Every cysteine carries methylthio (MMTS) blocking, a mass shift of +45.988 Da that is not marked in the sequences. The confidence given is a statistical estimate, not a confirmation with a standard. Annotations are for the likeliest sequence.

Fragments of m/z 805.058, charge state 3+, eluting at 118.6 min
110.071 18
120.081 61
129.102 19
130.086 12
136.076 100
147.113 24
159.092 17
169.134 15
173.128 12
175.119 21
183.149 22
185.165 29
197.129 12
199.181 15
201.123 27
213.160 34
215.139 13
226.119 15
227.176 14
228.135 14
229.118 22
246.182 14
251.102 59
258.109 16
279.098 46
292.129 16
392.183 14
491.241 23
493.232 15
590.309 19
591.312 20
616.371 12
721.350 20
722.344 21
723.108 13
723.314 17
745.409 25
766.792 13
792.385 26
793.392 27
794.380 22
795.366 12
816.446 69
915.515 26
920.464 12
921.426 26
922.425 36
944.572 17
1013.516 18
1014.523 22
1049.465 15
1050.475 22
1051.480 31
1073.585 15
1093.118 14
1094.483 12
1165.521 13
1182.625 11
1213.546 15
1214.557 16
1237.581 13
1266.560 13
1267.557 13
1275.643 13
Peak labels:
- y1 +K, 147.113
- y2 +V, 246.182
- y5 +QEI, 616.371
- y6 +E, 745.409
- y7 +A, 816.446
- y8 +V, 915.515
- y10 +GT, 1073.585
- y12 +DS, 1275.643
- b2 +DY, 279.098
- b3 +L, 392.183
- b4 +T, 493.232
- y1-18, 129.102
- y1-17, 130.086
- a2, 251.102
- imm F, 120.081
- imm Y, 136.076
ID: DYLTTFYSFDSGTVAEQEIVK
Probability: 99%
PTMs: none; Elemental formula: C110H161N23O38; Calculated mass: 2412.1373 Da; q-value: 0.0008; Residues whose order the peaks leave open: D1-Y2, T5-F9, D10-S11, G12-T13, Q17-I19

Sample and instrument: Source organism: Rattus norvegicus. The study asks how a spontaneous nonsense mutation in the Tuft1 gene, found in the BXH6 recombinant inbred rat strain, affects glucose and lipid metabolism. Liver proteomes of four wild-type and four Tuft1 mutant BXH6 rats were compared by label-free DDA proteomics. Sample conditions: strain: BXH6 recombinant inbred; material: liver; genotype: Tuft1 nonsense mutant. Peptides were produced with trypsin as the protease. MS/MS on Orbitrap Exploris 480, fragmentation by HCD.